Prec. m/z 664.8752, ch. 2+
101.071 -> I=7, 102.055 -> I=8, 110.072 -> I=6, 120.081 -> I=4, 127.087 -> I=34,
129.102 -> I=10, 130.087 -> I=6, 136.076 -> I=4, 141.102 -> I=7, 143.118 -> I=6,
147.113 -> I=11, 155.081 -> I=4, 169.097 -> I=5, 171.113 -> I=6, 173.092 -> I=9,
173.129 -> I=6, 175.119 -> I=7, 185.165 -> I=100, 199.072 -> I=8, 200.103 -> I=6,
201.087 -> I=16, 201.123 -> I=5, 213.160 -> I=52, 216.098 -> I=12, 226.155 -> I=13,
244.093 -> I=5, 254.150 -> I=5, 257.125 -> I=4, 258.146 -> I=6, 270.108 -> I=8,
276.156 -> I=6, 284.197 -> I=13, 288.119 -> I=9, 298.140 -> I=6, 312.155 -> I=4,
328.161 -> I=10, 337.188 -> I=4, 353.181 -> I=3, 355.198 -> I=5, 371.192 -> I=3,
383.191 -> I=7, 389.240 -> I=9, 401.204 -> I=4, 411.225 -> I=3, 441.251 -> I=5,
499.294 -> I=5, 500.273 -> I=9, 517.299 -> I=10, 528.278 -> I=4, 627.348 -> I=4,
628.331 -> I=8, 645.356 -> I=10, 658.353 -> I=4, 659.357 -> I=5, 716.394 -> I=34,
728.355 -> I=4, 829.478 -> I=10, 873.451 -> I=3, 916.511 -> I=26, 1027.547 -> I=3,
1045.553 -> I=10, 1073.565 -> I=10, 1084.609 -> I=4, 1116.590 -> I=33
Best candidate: LVAESIAQQLEK (almost certain)
Modifications: none; Formula: C58H101N15O20; Error: +0.8 ppm; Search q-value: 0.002; Neutral mass: 1327.736 Da; Cleavage: one end was not made by the enzyme
Interpreted peaks: a2 (185.17), b2 (213.16), y6 (716.39), y10 (1116.59), y8 (916.51), int AE (201.09), b3 (284.20), y1 (147.11), y5 (645.36), y1-H2O (129.10), y4 (517.30), y9 (1045.55), y7 (829.48), int AQQ (328.16), int AE-CO (173.09), int AES (288.12), b5 (500.27), y3 (389.24), imm(E) (102.06), int AES-H2O (270.11), y5-NH3 (628.33), imm(Q) (101.07), y2 (276.16), int VA (171.11), int VA-CO (143.12), y1-NH3 (130.09), y2-H2O (258.15), int SI-CO (173.13), int AQ (200.10), int SI (201.12), int QQ (257.13), int AESI (401.20), y5-H2O (627.35), int QLE-H2O (353.18), int QLE (371.19), y9-H2O (1027.55)

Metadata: Sample species: Methylomonas sp. Experimental condition: strain: DH-1; material: cells; medium: nitrate mineral salts medium with 20% methane. Digestion was done with trypsin. The fragmentation method was HCD, and the measurements were made on Q Exactive Plus.